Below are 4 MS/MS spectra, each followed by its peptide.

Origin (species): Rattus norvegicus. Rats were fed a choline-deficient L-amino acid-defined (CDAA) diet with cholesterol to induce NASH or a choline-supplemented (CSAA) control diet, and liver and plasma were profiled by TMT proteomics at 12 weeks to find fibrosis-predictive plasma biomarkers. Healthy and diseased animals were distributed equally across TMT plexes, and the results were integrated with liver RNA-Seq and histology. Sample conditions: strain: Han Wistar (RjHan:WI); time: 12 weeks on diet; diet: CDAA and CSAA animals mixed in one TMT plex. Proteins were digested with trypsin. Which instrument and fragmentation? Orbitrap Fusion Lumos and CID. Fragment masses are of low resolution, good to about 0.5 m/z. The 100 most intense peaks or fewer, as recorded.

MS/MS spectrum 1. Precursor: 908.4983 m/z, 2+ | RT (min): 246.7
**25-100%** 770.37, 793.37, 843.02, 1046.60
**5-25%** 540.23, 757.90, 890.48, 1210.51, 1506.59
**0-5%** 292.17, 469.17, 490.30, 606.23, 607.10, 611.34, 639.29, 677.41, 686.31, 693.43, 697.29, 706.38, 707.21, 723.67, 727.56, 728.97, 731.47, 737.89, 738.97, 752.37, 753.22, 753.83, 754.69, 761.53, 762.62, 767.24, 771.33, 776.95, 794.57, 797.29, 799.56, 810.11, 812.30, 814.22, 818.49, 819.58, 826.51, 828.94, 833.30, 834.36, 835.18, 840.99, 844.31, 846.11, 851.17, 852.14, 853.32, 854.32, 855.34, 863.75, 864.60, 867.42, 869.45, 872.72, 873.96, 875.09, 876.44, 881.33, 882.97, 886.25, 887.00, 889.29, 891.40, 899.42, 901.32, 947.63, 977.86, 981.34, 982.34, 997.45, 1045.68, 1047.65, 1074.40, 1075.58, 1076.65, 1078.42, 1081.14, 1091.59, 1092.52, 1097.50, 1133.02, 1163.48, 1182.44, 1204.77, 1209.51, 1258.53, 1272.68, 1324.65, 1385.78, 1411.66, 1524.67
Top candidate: [+229.1629]-FIEAEQVPELEAVL (prob. 90%)
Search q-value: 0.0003; Precursor neutral mass: 1814.982 Da
Annotation: 757.90 = b11(2+); 770.37 = y7; 771.33 = y7 iso1; 819.58 = b5; 947.63 = b6; 1046.60 = b7; 1047.65 = b7 iso1

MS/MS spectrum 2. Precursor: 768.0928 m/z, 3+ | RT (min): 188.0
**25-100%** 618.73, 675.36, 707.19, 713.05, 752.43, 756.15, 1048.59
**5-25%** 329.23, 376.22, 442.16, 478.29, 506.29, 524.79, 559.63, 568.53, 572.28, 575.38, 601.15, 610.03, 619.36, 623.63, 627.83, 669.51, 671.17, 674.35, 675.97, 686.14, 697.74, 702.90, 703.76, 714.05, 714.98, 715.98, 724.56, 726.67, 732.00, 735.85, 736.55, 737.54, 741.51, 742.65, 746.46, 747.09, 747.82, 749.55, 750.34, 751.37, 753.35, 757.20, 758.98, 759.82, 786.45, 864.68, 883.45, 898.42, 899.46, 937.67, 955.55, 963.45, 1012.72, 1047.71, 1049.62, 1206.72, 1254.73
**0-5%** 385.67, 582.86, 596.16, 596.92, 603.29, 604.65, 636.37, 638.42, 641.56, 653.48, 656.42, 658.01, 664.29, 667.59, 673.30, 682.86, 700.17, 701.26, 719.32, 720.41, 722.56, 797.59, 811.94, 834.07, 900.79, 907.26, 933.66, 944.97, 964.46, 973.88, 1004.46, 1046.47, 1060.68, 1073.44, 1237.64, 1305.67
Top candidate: [+229.1629]-IIAEGANGPTTPEADK[+229.1629]IF (prob. 99%)
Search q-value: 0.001; Protein: Glutamate dehydrogenase 1, mitochondrial (Glud1, P10860); Taxon: Rattus norvegicus; Precursor neutral mass: 2301.257 Da
Annotation: 524.79 = y7(2+); 568.53 = b10-H2O(2+); 618.73 = b11-H2O(2+); 627.83 = b11(2+); 636.37 = y3; 638.42 = b4-H2O; 656.42 = b4; 674.35 = y10(2+); 702.90 = y11(2+); 732.00 = b13-H2O(2+); 751.37 = y4; 898.42 = b7; 955.55 = b8; 1012.72 = b16(2+); 1048.59 = y7; 1049.62 = y7 iso1; 1254.73 = b11

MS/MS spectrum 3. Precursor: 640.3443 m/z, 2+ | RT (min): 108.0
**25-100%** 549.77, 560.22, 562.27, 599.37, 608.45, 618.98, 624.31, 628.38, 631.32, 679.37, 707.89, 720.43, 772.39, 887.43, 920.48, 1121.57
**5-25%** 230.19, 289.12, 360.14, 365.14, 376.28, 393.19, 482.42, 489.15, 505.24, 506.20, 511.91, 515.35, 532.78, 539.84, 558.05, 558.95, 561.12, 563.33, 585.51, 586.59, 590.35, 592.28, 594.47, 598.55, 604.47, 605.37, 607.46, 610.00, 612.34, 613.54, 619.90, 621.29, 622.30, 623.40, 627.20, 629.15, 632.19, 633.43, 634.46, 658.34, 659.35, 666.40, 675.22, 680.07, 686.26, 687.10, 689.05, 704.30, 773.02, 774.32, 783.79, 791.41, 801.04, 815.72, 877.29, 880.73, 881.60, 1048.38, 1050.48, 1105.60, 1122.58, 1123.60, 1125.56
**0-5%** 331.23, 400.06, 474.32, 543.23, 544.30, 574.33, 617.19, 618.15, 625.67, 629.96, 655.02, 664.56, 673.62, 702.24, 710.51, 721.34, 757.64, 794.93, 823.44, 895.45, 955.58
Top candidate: [+229.1629]-YLVDAEQGR (prob. 99%)
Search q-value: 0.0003; Protein: ER membrane protein complex subunit 1 (Emc1, A0A8I5ZYA8); Taxon: Rattus norvegicus; Precursor neutral mass: 1278.674 Da
Annotation: 360.14 = y3; 365.14 = a1; 393.19 = b1; 489.15 = y4; 506.20 = b2; 543.23 = y5-NH3; 560.22 = y5; 561.12 = y5 iso1; 605.37 = b3; 631.32 = precursor-H2O(2+); 675.22 = y6; 720.43 = b4; 721.34 = b4 iso1; 774.32 = y7; 791.41 = b5; 887.43 = y8; 920.48 = b6; 1105.60 = b8

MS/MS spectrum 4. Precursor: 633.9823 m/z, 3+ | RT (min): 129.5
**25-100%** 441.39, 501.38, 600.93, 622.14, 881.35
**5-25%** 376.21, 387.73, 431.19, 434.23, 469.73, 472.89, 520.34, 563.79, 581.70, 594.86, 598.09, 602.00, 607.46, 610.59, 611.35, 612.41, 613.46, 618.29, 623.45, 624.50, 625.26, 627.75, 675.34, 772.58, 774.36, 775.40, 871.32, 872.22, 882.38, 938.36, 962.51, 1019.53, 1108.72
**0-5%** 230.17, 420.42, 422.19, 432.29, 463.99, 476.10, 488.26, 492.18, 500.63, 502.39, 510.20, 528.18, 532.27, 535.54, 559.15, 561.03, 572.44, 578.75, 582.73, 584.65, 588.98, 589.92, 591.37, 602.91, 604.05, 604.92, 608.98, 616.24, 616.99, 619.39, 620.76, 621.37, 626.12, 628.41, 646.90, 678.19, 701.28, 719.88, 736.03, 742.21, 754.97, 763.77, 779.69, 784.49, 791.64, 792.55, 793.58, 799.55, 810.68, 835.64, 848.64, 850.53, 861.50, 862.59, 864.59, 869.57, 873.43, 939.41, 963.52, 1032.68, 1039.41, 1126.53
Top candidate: [+229.1629]-LQGFVSTGPPQDSGHSG (prob. 99%)
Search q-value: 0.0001; Precursor neutral mass: 1898.925 Da
Annotation: 387.73 = b5(2+); 441.39 = y9(2+); 469.73 = y10(2+); 501.38 = b8-H2O(2+); 520.34 = y11(2+); 559.15 = y6; 563.79 = y12(2+); 675.34 = b4; 774.36 = b5; 775.40 = b5 iso1; 861.50 = b6; 862.59 = b6 iso1; 881.35 = y9; 882.38 = y9 iso1; 938.36 = y10; 939.41 = y10 iso1; 962.51 = b7; 963.52 = b7 iso1; 1019.53 = b8; 1039.41 = y11; 1126.53 = y12